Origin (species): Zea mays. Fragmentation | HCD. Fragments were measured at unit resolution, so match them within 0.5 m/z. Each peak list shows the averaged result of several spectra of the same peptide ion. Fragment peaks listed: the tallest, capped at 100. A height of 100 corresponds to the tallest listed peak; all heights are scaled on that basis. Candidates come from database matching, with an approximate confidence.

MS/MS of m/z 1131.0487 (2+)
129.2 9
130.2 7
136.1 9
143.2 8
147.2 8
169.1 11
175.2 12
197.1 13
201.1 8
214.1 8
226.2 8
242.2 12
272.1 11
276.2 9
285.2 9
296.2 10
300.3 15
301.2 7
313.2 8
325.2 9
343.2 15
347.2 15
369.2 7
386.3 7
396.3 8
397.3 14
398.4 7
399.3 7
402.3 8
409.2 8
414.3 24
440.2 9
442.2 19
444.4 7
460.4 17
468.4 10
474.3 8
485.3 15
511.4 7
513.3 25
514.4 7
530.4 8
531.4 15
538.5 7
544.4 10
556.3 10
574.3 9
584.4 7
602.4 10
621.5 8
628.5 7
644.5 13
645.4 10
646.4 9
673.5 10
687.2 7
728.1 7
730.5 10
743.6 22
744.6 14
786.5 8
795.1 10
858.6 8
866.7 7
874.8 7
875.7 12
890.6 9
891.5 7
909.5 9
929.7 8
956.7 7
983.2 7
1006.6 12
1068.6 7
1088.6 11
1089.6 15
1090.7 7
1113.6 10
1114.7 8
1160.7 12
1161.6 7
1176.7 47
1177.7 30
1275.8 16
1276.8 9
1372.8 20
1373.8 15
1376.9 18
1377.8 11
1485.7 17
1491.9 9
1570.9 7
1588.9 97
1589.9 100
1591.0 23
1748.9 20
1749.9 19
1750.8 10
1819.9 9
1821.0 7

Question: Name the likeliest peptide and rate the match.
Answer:
1. AAVEAAC[Carbamidomethyl]PDTVSC[Carbamidomethyl]ADVLALATR, probability 99%

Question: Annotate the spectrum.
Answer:
  175.2 y1
  276.2 y2
  347.2 y3
  460.4 y4
  531.4 y5
  644.5 y6
  743.6 y7
  858.6 y8
  929.7 y9
  1089.6 y10
  1176.7 y11
  1275.8 y12
  1376.9 y13
  1491.9 y14
  1588.9 y15
  795.1 y15^2
  1748.9 y16
  1819.9 y17
  143.2 b2
  242.2 b3
  442.2 b5
  513.3 b6
  673.5 b7
  1570.9 y15-H2O
  1068.6 b11-NH3
  343.2 a4
  414.3 a5
  485.3 a6
  1090.7 y10 13C
  1177.7 y11 13C
  1276.8 y12 13C
  1377.8 y13 13C
  1589.9 y15 13C
  1749.9 y16 13C
  1821.0 y17 13C

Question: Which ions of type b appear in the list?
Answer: b2, b3, b5, b6 and b7.

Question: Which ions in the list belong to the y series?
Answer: y1, y2, y3, y4, y5, y6, y7, y8, y9, y10, y11, y12, y13, y14, y15, y16 and y17.